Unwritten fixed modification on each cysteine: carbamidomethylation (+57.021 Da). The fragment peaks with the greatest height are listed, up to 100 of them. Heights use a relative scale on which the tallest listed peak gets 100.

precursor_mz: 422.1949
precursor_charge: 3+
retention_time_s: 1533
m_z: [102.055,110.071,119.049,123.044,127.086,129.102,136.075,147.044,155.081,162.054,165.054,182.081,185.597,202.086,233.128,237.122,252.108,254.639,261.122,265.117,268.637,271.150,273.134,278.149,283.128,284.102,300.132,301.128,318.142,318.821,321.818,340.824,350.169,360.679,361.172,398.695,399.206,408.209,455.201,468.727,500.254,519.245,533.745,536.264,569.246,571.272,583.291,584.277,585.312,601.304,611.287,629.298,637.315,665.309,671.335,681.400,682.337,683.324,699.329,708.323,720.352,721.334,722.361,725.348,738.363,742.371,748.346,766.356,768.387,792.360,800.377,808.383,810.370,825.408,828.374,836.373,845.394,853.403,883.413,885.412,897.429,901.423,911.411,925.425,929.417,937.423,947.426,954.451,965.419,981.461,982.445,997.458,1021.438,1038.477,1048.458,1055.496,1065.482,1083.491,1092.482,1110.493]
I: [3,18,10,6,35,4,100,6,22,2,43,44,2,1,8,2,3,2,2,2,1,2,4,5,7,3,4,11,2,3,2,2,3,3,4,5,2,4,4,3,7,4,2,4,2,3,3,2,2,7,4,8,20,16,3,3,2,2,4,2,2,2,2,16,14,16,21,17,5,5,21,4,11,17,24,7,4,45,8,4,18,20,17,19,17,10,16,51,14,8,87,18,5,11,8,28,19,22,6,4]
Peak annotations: 102.055 E immonium, 110.071 H immonium, 127.086 a2, 136.075 Y immonium, 155.081 b2, 182.081 y1, 233.128 PY-CO internal, 252.108 HN internal, 261.122 PY internal, 265.117 y2-H2O, 271.150 NR internal, 273.134 YH-CO internal, 283.128 y2, 300.132 b3-H2O, 301.128 YH internal, 318.142 b3, 399.206 NRQ internal, 408.209 HNR internal, 455.201 b4, 536.264 HNRQ internal, 569.246 b5, 571.272 YHNR internal, 708.323 b6-NH3, 725.348 b6, 792.360 y6-H2O, 810.370 y6, 825.408 a7, 836.373 b7-NH3, 853.403 b7, 929.417 y7-H2O, 947.426 y7, 954.451 a8, 965.419 b8-NH3, 982.445 b8, 1055.496 a9, 1065.482 b9-H2O, 1083.491 b9, 1092.482 y8-H2O, 1110.493 y8
Assignment: GPYHNRQETY, probability 99%
PTMs: none
Formula: C55H77N17O18
Calculated mass: 1263.5632 Da
Matched intensity: 58%
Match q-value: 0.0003
Source protein: Transmembrane 9 superfamily member 3 (TM9SF3, Q9HD45)
Position in protein: 49-58
Order not shown by the fragments: G1-P2

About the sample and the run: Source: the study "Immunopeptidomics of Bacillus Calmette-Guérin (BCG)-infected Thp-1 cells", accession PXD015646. The study looks for mycobacterial peptides presented by HLA molecules on THP-1 macrophages infected with BCG, to find new tuberculosis vaccine antigens. HLA class I (W6/32) peptides were eluted from infected cells under several conditions (live or heat-killed BCG, with or without IFN-gamma plus anti-IL10, harvested at 1 or 7 days). Each sample was split into two HPLC fraction pools. The sample: organism: Homo sapiens infected with Mycobacterium bovis BCG; strain: THP-1; material: macrophage-like cells (PMA-differentiated); treatment: infection with BCG-GFP; extract: HLA class I-bound peptides (W6/32 immunoprecipitation); fraction: pooled odd HPLC fractions. Which protease was used? None; the peptides were measured undigested. Instrument used: Orbitrap Fusion Lumos.